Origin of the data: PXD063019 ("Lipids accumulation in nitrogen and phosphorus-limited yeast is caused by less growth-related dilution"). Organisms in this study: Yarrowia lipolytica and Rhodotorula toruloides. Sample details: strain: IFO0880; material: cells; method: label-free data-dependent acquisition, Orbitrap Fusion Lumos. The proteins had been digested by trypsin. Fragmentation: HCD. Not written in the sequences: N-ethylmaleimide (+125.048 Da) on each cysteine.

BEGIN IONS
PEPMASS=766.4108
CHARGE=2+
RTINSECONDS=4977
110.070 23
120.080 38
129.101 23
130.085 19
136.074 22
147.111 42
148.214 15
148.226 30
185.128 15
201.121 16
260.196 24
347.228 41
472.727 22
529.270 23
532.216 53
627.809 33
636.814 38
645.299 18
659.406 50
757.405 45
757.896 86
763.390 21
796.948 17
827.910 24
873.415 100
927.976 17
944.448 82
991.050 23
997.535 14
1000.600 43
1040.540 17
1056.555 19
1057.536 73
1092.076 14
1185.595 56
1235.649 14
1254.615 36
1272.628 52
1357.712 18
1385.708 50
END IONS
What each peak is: 129.10 is y(1)-H2O+ | 130.09 is y(1)-NH3+ | 147.11 is y(1)+ | 185.13 is internal AL | 201.12 is internal SI | 260.20 is y(2)+ | 347.23 is y(3)+ | 472.73 is b(8)++ | 529.27 is b(9)++ | 532.22 is b(4)+ | 627.81 is b(11)-H2O++ | 636.81 is b(11)++ | 645.30 is b(5)+ | 659.41 is y(6)+ | 757.41 is precursor-H2O++ | 757.90 is precursor-NH3++ | 873.42 is b(7)+ | 944.45 is b(8)+ | 1000.60 is y(9)+ | 1057.54 is b(9)+ | 1185.60 is b(10)+ | 1254.62 is b(11)-H2O+ | 1272.63 is b(11)+ | 1357.71 is y(12)-H2O+ | 1385.71 is b(12)+
Best hit: REMDILDALQSIK
Chance of being right: 0.99
Explained intensity: 77%